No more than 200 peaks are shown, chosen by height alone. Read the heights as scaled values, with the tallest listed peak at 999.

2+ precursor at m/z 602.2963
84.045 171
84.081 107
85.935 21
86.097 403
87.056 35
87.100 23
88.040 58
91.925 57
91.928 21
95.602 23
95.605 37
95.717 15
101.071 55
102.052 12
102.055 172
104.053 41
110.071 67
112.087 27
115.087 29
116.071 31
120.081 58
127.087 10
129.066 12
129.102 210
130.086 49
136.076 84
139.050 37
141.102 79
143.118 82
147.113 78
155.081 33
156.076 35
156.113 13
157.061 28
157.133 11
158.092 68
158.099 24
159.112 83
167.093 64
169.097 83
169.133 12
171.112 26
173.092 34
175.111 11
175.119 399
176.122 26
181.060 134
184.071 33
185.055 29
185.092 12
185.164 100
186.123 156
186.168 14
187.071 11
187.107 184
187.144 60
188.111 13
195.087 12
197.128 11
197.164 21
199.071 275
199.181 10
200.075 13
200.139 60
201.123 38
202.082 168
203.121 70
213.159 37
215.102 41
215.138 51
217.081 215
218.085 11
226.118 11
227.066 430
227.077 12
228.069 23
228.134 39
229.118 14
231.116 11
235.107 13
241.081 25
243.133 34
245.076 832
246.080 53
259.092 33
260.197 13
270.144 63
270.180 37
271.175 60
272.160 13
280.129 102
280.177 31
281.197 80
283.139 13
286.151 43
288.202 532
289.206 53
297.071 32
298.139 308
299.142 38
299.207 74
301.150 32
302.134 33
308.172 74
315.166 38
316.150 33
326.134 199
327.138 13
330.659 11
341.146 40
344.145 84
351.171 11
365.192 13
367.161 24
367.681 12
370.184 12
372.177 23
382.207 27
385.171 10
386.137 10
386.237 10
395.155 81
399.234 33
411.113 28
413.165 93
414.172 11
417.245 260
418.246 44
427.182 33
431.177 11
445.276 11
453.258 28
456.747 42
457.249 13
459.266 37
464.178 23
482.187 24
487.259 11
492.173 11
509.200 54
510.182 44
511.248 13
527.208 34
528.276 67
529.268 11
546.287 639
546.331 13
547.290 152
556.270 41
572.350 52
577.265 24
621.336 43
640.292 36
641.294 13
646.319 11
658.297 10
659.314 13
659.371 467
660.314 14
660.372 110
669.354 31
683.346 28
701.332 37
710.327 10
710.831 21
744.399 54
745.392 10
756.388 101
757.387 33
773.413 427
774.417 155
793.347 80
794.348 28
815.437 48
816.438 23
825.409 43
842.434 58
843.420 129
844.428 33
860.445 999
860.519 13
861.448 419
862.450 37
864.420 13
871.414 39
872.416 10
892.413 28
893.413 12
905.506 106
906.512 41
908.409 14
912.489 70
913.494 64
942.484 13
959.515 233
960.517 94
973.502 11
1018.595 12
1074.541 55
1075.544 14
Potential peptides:
1) EDVSNIEELR [firm]
PTMs: none
Theoretical neutral mass: 1202.5779 Da
Intensity explained: 65%
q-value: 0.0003
From protein: CRISPR-associated RAMP protein Csx10 (Cthe_2053, A3DH31)
Protein positions: 216-225
Organism: Acetivibrio thermocellus
Neutral mass: 1202.578 Da
Stretches of unproven order: none
Interpreted peaks: y1 (175.119), y2 (288.202), y3 (417.245), y4 (546.287), y5 (659.371), y6 (773.413), y7 (860.445), y8 (959.515), y9 (1074.541), b2 (245.076), b3 (344.145), b4 (431.177), b6 (658.297), y1-NH3 (158.092), y2-NH3 (271.175), y3-H2O (399.234), y4-H2O (528.276), y6-NH3 (756.388), y7-H2O (842.434), y7-NH3 (843.420), y8-NH3 (942.484), b2-H2O (227.066), b3-H2O (326.134), b4-H2O (413.165), b5-H2O (527.208), b6-H2O (640.292), a1 (102.055), a2 (217.081), a3 (316.150), int VS-CO (159.112), int VS-H2O (169.097), int SN-H2O (184.071), int VS (187.107), int NI-CO (200.139), int SN (202.082), int DV (215.102), int IE-CO (215.138), int NI (228.134), int EE-H2O (241.081), int IE (243.133), int EE (259.092), int VSN-H2O (283.139), int VSN (301.150), int DVS (302.134), int SNI (315.166), int IEE (372.177), Imm-E-H2O (84.045), Imm-L/I (86.097), Imm-N (87.056), Imm-D (88.040), Imm-R-NH3 (112.087), Imm-L/I 13C (87.100), y1 13C (176.122), int VS 13C (188.111), a2 13C (218.085), b2-H2O 13C (228.069), b2 13C (246.080), y2 13C (289.206), b3-H2O 13C (327.138), b4-H2O 13C (414.172), y3 13C (418.246), y4 13C (547.290), b6-H2O 13C (641.294), y5 13C (660.372), y6-NH3 13C (757.387), y6 13C (774.417), y7-NH3 13C (844.428), y7 13C (861.448), y7 13C2 (862.450), y8 13C (960.517), y9 13C (1075.544)

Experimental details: Conditions of this sample: organism: SEM1b microbial consortium (Ruminiclostridium thermocellum, Coprothermobacter proteolyticus, Methanothermobacter thermautotrophicus and others); material: cells from culture; medium: spruce cellulose medium; time: 13 h. The sample was digested using trypsin. How were the spectra acquired? On Q Exactive, using HCD.